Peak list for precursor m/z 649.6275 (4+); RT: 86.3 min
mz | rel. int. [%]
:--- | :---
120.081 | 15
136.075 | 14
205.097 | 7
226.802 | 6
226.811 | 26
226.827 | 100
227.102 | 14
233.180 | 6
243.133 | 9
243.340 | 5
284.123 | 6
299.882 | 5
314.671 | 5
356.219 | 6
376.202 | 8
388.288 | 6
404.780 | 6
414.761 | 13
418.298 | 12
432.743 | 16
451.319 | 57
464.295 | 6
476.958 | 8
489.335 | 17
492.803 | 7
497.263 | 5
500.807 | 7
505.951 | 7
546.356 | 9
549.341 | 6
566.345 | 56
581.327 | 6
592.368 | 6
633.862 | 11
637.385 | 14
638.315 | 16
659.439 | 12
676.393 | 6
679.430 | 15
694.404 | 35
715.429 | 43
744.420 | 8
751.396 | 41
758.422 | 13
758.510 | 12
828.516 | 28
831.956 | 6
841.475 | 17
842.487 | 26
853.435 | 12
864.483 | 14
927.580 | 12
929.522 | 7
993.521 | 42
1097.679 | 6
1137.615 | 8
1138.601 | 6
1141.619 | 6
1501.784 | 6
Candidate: (tmtpro)-IAPEIVGLQATEQVYIDK(tmtpro)
Probability correct: 0.99
Alternatives: none found
Modified residues: a TMTpro tag on the N-terminus and a TMTpro tag on K18 | Theoretical neutral mass: 2594.4816 Da | Intensity explained: 32% | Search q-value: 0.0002 | Organism: Bdellovibrio bacteriovorus | Precursor neutral mass: 2594.481 Da | Stretches of unproven order: P3-E4, G7-L8, Q9-V14
Peak identities:
- y1, 451.319
- y2, 566.345
- b4, 715.429
- b5, 828.516
- y4, 842.487
- b2, 489.335
- y3, 679.430
- imm(Y), 136.075
- b1, 418.298
- b6, 927.580
- b8, 1097.679

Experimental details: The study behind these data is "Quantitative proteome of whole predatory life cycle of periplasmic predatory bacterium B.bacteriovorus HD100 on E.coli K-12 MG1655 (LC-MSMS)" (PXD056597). The sample analysed here came from Bdellovibrio bacteriovorus HD100. Recorded for this sample: strain: HD100 and K-12 MG1655; material: cell pellet; genotype: wild type; medium: Ca/HEPES buffer. Enzymatic digestion was performed using trypsin. Note that the instrument was Orbitrap Fusion Lumos.